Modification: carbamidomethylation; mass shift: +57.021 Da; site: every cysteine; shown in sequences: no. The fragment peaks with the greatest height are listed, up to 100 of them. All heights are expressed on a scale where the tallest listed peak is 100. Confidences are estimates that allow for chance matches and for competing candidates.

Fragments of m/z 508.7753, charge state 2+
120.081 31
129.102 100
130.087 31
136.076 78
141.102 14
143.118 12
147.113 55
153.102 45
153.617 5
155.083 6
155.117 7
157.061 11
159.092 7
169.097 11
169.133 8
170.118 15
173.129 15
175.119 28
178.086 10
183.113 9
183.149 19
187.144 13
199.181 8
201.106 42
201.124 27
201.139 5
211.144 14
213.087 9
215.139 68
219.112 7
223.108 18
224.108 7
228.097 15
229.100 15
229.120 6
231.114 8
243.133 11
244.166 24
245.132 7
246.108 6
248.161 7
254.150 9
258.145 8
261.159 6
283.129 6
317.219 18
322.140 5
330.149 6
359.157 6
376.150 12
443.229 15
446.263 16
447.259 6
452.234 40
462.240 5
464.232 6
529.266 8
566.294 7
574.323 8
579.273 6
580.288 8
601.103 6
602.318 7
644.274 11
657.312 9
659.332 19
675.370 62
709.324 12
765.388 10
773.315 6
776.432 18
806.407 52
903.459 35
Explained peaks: 147.113 = y_1+ | 317.219 = y_3+ | 446.263 = y_4+ | 574.323 = y_5+ | 675.370 = y_6+ | 806.407 = y_7+ | 903.459 = y_8+ | 452.234 = y_8++ | 211.144 = b_2+ | 443.229 = b_4+ | 129.102 = y_1-H2O+ | 130.087 = y_1-NH3+ | 183.149 = a_2+ | 330.149 = internal PMT | 359.157 = internal TQE | 644.274 = internal PMTQEG
Suggested sequence: IPMTQEGLK, probability 99%
PTMs: none
Theoretical neutral mass: 1015.5372 Da
Share of listed intensity explained: 38%
Cleavages seen: 7 of 8
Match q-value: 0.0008
Precursor neutral mass: 1015.536 Da

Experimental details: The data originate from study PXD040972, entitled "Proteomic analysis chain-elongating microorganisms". The sample: organism: Clostridium kluyveri-dominated enrichment culture; material: cell pellet; medium: mineral medium. The protease here was trypsin. Acquisition: HCD on Q Exactive.